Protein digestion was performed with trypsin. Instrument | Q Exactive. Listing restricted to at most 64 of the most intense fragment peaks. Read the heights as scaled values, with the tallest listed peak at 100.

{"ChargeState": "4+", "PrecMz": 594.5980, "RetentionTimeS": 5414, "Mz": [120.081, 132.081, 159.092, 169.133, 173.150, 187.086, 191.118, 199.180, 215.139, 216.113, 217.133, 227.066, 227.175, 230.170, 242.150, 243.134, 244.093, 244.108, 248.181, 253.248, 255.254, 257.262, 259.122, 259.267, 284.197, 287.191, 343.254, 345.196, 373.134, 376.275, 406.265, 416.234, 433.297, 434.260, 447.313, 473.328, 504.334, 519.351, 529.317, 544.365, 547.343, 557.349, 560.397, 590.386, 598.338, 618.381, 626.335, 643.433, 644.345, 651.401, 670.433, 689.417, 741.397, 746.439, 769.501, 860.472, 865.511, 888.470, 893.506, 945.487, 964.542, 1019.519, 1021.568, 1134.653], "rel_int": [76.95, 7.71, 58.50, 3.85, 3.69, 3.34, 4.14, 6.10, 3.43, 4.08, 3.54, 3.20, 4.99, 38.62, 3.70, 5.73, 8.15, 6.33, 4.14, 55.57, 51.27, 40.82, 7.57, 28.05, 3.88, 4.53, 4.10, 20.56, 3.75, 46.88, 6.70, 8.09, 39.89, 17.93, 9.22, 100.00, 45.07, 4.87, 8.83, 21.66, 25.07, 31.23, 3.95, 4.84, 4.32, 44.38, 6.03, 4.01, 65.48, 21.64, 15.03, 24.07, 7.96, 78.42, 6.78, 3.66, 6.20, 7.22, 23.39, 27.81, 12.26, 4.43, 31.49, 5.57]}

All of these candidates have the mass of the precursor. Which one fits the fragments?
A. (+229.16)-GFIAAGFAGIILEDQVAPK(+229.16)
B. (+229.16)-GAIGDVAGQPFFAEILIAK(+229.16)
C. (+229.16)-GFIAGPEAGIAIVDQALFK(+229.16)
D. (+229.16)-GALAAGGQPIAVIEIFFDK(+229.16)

Candidate A. Counting the matched b and y ions gives 14 for A, 5 for B, 5 for C and 2 for D.

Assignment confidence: 99%
Fragment ions: 376.275 is y1+ +K(+229.16), 473.328 is y2+ +P, 544.365 is y3+ +A, 643.433 is y4+ +V, 287.191 is b1+ +(+229.16)-G, 434.260 is b2+ +F, 547.343 is b3+ +I, 618.381 is b4+ +A, 689.417 is b5+ +A, 746.439 is b6+ +G, 893.506 is b7+ +F, 964.542 is b8+ +A, 1021.568 is b9+ +G, 1134.653 is b10+ +I, 406.265 is a2+, 519.351 is a3+, 590.386 is a4+, 865.511 is a7+, 199.180 is int II-CO, 215.139 is int LE-CO, 227.175 is int II, 242.150 is int AGI, 243.134 is int LE, 244.093 is int DQ, 284.197 is int GII, 373.134 is int EDQ, 120.081 is Imm-F, 230.170 is intact tag